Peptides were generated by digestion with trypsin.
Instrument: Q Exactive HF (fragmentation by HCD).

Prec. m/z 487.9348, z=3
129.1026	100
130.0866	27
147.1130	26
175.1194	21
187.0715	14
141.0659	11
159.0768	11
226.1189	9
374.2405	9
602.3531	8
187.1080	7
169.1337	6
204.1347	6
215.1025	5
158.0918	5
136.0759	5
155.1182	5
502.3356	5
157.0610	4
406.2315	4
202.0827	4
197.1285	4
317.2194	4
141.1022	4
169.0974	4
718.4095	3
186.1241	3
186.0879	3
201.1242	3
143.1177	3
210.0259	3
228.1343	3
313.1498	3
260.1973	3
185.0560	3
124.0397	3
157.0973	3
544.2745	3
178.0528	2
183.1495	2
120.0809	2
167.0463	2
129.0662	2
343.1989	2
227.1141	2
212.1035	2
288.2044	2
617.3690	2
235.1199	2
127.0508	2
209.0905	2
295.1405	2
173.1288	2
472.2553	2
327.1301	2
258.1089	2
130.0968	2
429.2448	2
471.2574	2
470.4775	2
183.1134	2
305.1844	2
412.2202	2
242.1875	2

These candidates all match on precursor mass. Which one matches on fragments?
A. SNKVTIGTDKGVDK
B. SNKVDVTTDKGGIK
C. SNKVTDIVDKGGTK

B fits best.

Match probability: 0.99
Peak annotations: y1-H2O at 129.1026; y1-NH3 at 130.0866; y1 at 147.1130; b2-NH3 at 185.0560; b2 at 202.0827; internal GGI at 228.1343; y2-H2O at 242.1875; y2 at 260.1973; b3-NH3 at 313.1498; y3 at 317.2194; internal KVD at 343.1989; y4 at 374.2405; b4-NH3 at 412.2202; b4 at 429.2448; y5 at 502.3356; b5 at 544.2745; y6 at 617.3690; y7 at 718.4095
Probable co-eluting peptide: GEANPVTGTK, 2+, precursor 487.25. Ions: b2 at 187.0715; b3 at 258.1089; y3 at 305.1844; y4 at 406.2315; y6 at 602.3531